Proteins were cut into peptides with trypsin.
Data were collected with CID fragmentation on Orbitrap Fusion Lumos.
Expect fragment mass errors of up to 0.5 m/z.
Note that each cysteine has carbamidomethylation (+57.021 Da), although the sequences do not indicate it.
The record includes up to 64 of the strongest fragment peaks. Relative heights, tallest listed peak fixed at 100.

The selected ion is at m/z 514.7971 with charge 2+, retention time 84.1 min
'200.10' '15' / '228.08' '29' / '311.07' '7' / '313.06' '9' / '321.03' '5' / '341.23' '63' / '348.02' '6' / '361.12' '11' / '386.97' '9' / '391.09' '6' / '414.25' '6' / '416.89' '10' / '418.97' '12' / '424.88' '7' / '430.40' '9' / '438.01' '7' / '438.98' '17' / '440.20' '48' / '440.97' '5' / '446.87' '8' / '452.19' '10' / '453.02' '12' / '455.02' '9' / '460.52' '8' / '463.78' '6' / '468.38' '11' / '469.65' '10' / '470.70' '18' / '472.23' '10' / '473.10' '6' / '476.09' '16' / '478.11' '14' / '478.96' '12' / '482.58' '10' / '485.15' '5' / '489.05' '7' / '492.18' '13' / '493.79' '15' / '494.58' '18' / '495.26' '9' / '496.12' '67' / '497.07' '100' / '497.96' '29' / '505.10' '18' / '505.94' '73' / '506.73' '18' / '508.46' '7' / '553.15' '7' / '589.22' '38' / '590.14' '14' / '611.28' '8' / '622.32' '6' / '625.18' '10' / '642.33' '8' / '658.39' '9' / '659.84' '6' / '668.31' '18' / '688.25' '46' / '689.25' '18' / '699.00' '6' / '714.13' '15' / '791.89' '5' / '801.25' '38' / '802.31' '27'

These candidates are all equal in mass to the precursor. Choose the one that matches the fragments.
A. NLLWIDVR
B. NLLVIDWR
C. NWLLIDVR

Answer: B (NLLVIDWR).

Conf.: almost certain, 98%
Peak identities: 505.94 is parent-H2O++; 341.23 is b3+; 440.20 is b4+; 688.25 is y5+; 589.22 is y4+; 801.25 is y6+; 228.08 is b2+; 668.31 is b6+; 689.25 is y5+ iso1; 476.09 is y3+; 200.10 is a2+; 590.14 is y4+ iso1; 361.12 is y2+; 313.06 is a3+; 553.15 is b5+